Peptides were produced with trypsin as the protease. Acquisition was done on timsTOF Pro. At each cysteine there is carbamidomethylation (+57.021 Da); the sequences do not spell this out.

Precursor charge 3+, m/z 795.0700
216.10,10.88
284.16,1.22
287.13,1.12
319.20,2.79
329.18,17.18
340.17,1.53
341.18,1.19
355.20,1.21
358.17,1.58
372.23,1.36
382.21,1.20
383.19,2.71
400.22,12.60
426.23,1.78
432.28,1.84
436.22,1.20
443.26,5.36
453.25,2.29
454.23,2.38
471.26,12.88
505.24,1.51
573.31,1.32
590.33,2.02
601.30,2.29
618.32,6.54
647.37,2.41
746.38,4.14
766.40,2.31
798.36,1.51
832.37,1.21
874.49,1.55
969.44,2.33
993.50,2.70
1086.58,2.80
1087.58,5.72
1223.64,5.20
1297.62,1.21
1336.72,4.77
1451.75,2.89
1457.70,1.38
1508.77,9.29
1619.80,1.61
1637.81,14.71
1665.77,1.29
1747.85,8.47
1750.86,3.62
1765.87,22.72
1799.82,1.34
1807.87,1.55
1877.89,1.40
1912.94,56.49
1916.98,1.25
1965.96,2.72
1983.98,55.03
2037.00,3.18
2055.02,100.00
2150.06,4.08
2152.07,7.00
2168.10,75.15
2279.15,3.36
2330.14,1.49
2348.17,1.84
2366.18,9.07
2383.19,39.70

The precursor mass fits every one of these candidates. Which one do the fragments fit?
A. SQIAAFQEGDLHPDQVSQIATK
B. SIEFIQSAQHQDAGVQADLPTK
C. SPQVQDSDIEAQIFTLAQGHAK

Candidate A.

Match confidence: 99%
Peak annotations: y3 at 319.20, y4 at 432.28, y6 at 647.37, y8 at 874.49, y10 at 1086.58, y11 at 1223.64, y12 at 1336.72, y13 at 1451.75, y14 at 1508.77, y15 at 1637.81, y16 at 1765.87, y17 at 1912.94, y18 at 1983.98, y19 at 2055.02, y20 at 2168.10, b2 at 216.10, b3 at 329.18, b4 at 400.22, b5 at 471.26, b6 at 618.32, b7 at 746.38, b12 at 1297.62, y15-H2O at 1619.80, y16-H2O at 1747.85, y18-H2O at 1965.96, y19-H2O at 2037.00, y21-NH3 at 2279.15, b4-H2O at 382.21, b4-NH3 at 383.19, b5-H2O at 453.25, b5-NH3 at 454.23, b6-NH3 at 601.30, a4 at 372.23, a5 at 443.26, a6 at 590.33, precursor at 2383.19